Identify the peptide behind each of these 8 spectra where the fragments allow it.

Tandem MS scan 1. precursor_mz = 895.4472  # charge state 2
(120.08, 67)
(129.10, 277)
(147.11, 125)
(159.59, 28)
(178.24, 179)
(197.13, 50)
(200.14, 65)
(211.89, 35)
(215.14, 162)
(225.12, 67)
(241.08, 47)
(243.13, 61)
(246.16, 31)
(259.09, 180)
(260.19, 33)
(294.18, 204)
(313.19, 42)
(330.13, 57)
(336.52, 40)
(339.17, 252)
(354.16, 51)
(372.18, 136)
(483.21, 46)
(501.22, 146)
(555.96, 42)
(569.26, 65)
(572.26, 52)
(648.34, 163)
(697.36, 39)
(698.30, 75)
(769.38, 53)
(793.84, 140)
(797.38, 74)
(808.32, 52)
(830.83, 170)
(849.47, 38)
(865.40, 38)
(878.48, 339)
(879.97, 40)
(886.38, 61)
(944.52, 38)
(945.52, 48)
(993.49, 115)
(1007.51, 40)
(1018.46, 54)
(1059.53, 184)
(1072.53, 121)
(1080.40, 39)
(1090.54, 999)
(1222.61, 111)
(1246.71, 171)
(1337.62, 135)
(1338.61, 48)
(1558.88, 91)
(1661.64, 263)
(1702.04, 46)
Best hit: EIEEAKPN[Deamidated]GALDEVFK [0.90]
Modifications: deamidation on N8
Formula: C79H124N18O29
Fragment assignments: 1090.54 -> y10+, 129.10 -> y1-H2O+, 294.18 -> y2+, 259.09 -> internal EE, 215.14 -> a2+, 501.22 -> b4+, 372.18 -> b3+, 147.11 -> y1+, 1072.53 -> y10-H2O+, 993.49 -> y9+, 225.12 -> b2-H2O+, 120.08 -> F immonium, 569.26 -> internal PN[Deamidated]GALD, 200.14 -> internal AK, 243.13 -> b2+, 330.13 -> internal EEA, 572.26 -> b5+, 354.16 -> b3-H2O+, 241.08 -> internal EE-H2O, 483.21 -> b4-H2O+

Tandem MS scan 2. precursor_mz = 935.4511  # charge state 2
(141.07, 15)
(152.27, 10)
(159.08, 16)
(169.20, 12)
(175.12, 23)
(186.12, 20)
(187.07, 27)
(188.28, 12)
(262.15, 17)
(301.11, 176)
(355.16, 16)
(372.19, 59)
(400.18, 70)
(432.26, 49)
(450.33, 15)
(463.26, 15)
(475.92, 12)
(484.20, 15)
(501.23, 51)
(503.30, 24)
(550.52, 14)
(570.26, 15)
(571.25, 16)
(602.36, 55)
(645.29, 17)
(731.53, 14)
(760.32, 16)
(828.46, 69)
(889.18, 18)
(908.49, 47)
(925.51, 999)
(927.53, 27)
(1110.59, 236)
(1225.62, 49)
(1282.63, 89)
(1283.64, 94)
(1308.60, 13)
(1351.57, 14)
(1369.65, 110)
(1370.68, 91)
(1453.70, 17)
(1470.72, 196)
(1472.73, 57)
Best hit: N[Deamidated]ANVTSGDGQPPEVAGLSR [0.90]; alternatively NAN[Deamidated]VTSGDGQPPEVAGLSR [0.05]
Modifications: deamidation on N1
Formula: C76H124N24O31
Fragment assignments, taking the likeliest candidate: 925.51 -> y9+, 1110.59 -> y11+, 1470.72 -> y15+, 301.11 -> b3+, 1369.65 -> y14+, 1282.63 -> y13+, 400.18 -> b4+, 828.46 -> y8+, 372.19 -> a4+, 602.36 -> y6+, 501.23 -> b5+, 432.26 -> y4+, 1225.62 -> y12+, 908.49 -> y9-NH3+, 187.07 -> b2+, 503.30 -> y5+, 175.12 -> y1+, 645.29 -> b7+, 262.15 -> y2+, 1453.70 -> y15-NH3+, 159.08 -> a2+, 760.32 -> b8+, 463.26 -> y9++, 570.26 -> b6-H2O+, 484.20 -> b5-NH3+

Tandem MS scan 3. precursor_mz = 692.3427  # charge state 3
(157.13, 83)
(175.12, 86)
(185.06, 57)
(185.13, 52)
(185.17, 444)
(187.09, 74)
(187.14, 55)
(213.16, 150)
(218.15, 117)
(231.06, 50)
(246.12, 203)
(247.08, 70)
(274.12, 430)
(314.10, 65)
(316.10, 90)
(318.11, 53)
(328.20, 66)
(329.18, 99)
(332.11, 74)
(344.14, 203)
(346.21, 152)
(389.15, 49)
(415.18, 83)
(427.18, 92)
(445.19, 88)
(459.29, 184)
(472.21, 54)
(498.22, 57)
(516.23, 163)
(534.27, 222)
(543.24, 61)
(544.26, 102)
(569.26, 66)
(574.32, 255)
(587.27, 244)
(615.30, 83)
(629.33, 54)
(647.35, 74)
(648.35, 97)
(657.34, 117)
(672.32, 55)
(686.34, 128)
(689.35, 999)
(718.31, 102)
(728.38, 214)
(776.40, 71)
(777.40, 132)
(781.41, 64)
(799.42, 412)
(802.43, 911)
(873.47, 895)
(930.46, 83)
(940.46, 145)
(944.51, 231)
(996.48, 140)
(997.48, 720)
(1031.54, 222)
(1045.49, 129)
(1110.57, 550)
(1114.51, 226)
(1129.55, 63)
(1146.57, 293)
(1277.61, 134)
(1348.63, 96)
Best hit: VINDTLAAMDSAALDDLQAK [0.90]
Modifications: none
Formula: C87H147N23O33S
Fragment assignments: 689.35 -> y6+, 802.43 -> y7+, 873.47 -> y8+, 185.17 -> a2+, 1146.57 -> y11+, 574.32 -> y5+, 944.51 -> y9+, 1114.51 -> b11-NH3+, 1031.54 -> y10+, 344.14 -> internal LDD, 459.29 -> y4+, 346.21 -> y3+, 213.16 -> b2+, 1277.61 -> y12+, 218.15 -> y2+, 329.18 -> y3-NH3+, 415.18 -> internal ALDD, 157.13 -> internal LA-CO, 247.08 -> internal MD, 328.20 -> y3-H2O+, 781.41 -> b8-NH3+, 672.32 -> y6-NH3+, 472.21 -> internal DDLQ, 318.11 -> internal AMD, 185.13 -> internal LA, 231.06 -> internal DD, 389.15 -> internal AAMD

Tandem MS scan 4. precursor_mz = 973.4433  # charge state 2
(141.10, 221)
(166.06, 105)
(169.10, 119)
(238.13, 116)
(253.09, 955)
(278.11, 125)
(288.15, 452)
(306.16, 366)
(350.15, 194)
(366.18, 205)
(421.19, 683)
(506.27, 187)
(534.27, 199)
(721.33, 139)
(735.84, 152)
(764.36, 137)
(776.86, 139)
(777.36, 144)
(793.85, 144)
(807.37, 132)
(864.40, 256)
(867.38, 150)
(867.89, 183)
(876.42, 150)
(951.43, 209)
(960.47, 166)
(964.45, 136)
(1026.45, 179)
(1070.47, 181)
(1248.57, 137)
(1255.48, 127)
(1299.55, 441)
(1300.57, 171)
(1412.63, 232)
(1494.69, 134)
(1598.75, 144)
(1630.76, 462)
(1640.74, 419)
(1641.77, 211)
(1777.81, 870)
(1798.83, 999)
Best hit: APHDLINDINSGALTIDE, carrying a calcium ion in place of two protons (+37.947 Da) at an undetermined site [0.40]
Fragment assignments: 1798.83 -> b17+, 253.09 -> internal HD, 1777.81 -> y16+, 421.19 -> b4+, 288.15 -> b3-H2O+, 1299.55 -> y12+, 1640.74 -> y15+, 306.16 -> b3+, 1412.63 -> y13+, 141.10 -> a2+, 366.18 -> internal HDL, 534.27 -> b5+, 350.15 -> internal PHD, 506.27 -> a5+, 1070.47 -> y10+, 876.42 -> b8+, 964.45 -> parent-H2O++, 169.10 -> b2+

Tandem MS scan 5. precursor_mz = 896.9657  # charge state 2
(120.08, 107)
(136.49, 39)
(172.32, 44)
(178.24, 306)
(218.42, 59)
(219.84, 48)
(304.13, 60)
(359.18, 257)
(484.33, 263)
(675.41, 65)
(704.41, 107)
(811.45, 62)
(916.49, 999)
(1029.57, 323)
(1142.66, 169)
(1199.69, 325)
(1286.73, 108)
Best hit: SSFANSGLLPDTILW[Oxidation]R [0.35]
Fragment assignments: 916.49 -> y7+, 1199.69 -> y10+, 1029.57 -> y8+, 359.18 -> y2-H2O+, 1142.66 -> y9+, 1286.73 -> y11+, 120.08 -> F immonium, 704.41 -> y5+, 304.13 -> b3-H2O+

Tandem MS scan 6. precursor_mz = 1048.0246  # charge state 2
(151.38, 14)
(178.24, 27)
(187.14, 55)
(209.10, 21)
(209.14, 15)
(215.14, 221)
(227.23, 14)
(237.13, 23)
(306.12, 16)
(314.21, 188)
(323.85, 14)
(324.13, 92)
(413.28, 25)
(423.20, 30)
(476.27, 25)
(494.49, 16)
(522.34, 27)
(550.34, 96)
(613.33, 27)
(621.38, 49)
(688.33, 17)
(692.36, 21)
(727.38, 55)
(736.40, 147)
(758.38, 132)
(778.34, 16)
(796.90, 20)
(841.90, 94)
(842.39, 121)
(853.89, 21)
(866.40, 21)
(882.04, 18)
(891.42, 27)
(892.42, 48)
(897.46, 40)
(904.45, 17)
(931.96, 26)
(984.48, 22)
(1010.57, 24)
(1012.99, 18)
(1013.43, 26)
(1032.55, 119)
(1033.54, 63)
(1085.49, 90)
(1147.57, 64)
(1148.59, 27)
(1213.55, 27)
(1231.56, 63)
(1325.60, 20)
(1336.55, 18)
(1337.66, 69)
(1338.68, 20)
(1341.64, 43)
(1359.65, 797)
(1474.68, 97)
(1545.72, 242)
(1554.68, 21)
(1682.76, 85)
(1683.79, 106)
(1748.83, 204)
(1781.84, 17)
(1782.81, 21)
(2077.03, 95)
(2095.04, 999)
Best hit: TLVVHADPDDLGIGGHELSK, carrying a sodium ion in place of a proton (+21.982 Da) at an undetermined site [0.90]
Fragment assignments: 2095.04 -> parent+, 1359.65 -> y13+, 1545.72 -> y15+, 215.14 -> b2+, 1748.83 -> b17+, 314.21 -> b3+, 736.40 -> b7+, 842.39 -> y16++ isotope, 1474.68 -> y14+, 550.34 -> b5+, 841.90 -> y16++, 324.13 -> internal HAD, 1085.49 -> b10+, 1682.76 -> y16+, 1147.57 -> y11+, 727.38 -> y7+, 187.14 -> a2+, 621.38 -> b6+, 1341.64 -> y13-H2O+, 897.46 -> y9+, 423.20 -> internal VHAD, 522.34 -> a5+, 891.42 -> y17++, 613.33 -> y5+, 931.96 -> y18-H2O++, 413.28 -> b4+, 476.27 -> y4+, 1010.57 -> y10+, 237.13 -> internal VH, 209.10 -> internal HA, 1781.84 -> y17+, 209.14 -> internal VH-CO

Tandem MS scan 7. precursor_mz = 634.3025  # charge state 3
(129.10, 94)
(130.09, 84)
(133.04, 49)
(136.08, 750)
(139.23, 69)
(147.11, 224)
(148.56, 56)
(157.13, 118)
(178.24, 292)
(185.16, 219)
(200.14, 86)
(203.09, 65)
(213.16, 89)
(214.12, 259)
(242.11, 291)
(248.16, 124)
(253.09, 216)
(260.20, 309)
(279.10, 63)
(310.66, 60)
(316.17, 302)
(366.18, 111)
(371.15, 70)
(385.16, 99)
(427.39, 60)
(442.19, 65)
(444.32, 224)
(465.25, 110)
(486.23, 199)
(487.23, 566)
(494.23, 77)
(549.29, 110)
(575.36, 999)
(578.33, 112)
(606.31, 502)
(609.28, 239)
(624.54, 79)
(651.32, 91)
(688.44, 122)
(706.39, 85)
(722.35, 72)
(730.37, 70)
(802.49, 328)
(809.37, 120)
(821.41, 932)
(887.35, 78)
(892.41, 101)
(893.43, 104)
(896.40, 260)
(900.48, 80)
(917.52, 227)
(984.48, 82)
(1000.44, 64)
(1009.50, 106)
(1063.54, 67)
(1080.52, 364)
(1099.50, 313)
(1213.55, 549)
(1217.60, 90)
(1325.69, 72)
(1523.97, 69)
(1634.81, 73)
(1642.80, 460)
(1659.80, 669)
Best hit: [Formyl]-GGVEALEHALSMESDVTK [0.85]
Modifications: formylation on the N-terminus
Formula: C79H129N21O31S
Fragment assignments: 1659.80 -> y15+, 1642.80 -> y15-NH3+, 1080.52 -> y10+, 242.11 -> b3+, 896.40 -> y8+, 214.12 -> a3+, 147.11 -> y1+, 248.16 -> y2+, 809.37 -> y7+, 549.29 -> y5+, 1009.50 -> y9+, 892.41 -> b9+, 129.10 -> y1-H2O+, 1217.60 -> y11+, 130.09 -> y1-NH3+, 371.15 -> b4+, 730.37 -> y13++, 442.19 -> b5+

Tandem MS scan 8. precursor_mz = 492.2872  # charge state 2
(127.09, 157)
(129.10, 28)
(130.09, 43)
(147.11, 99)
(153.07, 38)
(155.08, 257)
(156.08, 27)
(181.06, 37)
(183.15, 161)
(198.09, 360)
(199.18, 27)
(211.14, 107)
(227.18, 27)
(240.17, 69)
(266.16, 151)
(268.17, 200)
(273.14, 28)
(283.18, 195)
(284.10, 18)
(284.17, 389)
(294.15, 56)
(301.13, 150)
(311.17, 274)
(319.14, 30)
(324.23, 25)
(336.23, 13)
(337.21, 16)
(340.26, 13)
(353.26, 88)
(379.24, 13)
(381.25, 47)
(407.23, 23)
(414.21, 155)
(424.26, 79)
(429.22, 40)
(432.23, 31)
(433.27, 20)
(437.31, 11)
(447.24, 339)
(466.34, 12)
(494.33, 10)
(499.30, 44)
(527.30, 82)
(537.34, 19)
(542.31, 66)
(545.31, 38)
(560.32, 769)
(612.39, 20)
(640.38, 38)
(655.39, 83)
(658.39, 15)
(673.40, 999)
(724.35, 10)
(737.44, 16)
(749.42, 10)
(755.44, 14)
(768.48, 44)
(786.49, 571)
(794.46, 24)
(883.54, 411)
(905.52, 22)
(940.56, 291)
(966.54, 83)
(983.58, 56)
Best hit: [Carbamyl]-GPLIIYHK [0.75]
Fragment assignments: 673.40 -> y5+, 560.32 -> y4+, 786.49 -> y6+, 883.54 -> y7+, 284.17 -> y2+, 198.09 -> b2+, 447.24 -> y3+, 311.17 -> b3+, 283.18 -> a3+, 183.15 -> internal PL-CO, 414.21 -> internal IYH, 266.16 -> y2-H2O+, 301.13 -> internal YH, 211.14 -> internal PL, 147.11 -> y1+, 527.30 -> internal IIYH, 424.26 -> b4+, 542.31 -> y4-H2O+, 130.09 -> y1-NH3+, 429.22 -> y3-H2O+, 129.10 -> y1-H2O+, 273.14 -> internal YH-CO, 199.18 -> internal LI-CO, 227.18 -> internal LI, 324.23 -> internal PLI, 537.34 -> b5+, 737.44 -> internal PLIIYH, 337.21 -> y5++, 340.26 -> internal LII, 437.31 -> internal PLII

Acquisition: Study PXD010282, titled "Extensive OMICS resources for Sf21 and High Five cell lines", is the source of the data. The study covers Spodoptera frugiperda and Trichoplusia ni. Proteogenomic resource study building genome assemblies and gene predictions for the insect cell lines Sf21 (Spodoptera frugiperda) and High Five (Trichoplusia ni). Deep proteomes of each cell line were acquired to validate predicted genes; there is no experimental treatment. Digestion was done with trypsin. Multiply charged fragments may be listed at their singly charged m/z, since the data were charge-deconvoluted.